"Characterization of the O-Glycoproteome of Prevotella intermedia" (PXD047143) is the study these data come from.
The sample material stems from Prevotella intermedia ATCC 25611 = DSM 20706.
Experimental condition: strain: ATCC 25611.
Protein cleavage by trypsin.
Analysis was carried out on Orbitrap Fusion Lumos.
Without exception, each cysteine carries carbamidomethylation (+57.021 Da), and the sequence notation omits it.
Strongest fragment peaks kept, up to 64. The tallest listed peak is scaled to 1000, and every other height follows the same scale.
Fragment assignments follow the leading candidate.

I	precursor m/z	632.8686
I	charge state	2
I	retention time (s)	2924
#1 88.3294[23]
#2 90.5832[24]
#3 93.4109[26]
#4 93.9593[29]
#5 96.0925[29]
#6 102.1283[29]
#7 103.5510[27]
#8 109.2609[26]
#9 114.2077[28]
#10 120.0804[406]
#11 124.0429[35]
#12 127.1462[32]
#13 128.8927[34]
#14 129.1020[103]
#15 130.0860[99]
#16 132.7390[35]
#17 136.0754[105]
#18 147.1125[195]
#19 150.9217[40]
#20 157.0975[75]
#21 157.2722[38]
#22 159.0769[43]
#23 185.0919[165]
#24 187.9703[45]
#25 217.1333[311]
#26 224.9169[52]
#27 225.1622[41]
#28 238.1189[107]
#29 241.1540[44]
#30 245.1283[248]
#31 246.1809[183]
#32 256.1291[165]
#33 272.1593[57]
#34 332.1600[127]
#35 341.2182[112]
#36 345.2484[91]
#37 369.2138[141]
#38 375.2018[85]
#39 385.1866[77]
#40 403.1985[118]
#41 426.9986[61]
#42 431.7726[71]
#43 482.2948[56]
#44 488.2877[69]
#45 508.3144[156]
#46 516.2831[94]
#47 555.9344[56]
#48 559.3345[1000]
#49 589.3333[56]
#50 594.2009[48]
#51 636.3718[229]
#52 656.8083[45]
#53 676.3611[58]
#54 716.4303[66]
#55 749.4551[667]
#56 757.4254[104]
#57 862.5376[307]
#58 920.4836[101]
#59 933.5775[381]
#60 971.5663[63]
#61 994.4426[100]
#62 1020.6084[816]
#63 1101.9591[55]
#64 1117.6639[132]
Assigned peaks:
120.08	immonium F
129.10	y1-H2O
130.09	y1-NH3
136.08	immonium Y
147.11	y1
157.10	internal PS-CO
159.08	internal SA
185.09	internal PS
217.13	a2
238.12	internal PSA-H2O
245.13	b2
246.18	y2
256.13	internal PSA
272.16	internal SAI
332.16	b3
345.25	y3
369.21	internal PSAI
375.20	a4
385.19	b4-H2O
403.20	b4
431.77	y7²⁺
482.29	internal PSAIL
488.29	a5
508.31	y4
516.28	b5
559.33	y10²⁺
636.37	y5
749.46	y6
757.43	b7
862.54	y7
920.48	b8
933.58	y8
1020.61	y9
1117.66	y10
Assignment: FPSAILQYVVK (firm, 99%)
Formula: C62H97N13O15
Calculated mass: 1263.7227 Da
Bond coverage: 10 of 10
Measured neutral mass: 1263.723 Da